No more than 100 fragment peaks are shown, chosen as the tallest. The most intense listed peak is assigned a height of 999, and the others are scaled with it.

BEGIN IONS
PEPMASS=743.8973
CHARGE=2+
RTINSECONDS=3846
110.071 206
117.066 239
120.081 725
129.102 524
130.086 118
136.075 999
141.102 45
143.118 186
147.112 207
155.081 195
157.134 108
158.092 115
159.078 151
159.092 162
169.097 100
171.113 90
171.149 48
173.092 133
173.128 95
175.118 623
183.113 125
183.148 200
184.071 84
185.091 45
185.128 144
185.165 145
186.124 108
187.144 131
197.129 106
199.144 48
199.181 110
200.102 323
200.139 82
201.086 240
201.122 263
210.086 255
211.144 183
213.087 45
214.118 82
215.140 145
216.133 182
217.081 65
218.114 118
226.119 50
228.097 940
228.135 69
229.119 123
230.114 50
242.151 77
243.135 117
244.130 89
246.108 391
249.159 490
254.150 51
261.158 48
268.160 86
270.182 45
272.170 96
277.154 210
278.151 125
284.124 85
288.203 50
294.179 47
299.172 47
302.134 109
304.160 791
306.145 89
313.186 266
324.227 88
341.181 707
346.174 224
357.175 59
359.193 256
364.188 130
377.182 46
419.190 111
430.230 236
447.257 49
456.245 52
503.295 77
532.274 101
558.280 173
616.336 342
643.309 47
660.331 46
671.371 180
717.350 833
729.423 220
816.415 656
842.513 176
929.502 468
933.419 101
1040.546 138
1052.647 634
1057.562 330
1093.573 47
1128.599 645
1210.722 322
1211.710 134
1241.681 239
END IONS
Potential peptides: {"(cam)-STIAQLVGQLDER": "favoured"}
Neutral mass: 1485.780 Da
Annotated peaks: 228.097: b2-H2O, 717.350: y6, 304.160: y2, 341.181: b3-H2O, 816.415: y7, 1128.599: y10, 175.118: y1, 929.502: y8, 246.108: b2, 1057.562: y9, 200.102: int(AQ), 313.186: int(IAQ), 201.122: int(LD-CO), 359.193: b3, 117.066: a1, 1241.681: y11, 430.230: b4, 671.371: b6, 558.280: b5, 215.140: int(TI), 185.128: int(IA), 1040.546: y9-NH3, 187.144: int(TI-CO), 229.119: int(LD), 218.114: a2, 158.092: y1-NH3, 419.190: y3, 157.134: int(IA-CO), 197.129: int(TI-H2O), 532.274: y4, 242.151: int(QL), 357.175: int(QLD), 456.245: y8-H2O(2+), 643.309: y5-NH3, 299.172: int(GQL), 660.331: y5, 270.182: int(LVG)

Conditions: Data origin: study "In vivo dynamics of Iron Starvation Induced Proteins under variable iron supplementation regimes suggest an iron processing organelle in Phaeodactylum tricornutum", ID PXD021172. The material is from Phaeodactylum tricornutum. Conditions of this sample: material: cells. Digested with trypsin. These spectra were measured on Q Exactive Plus.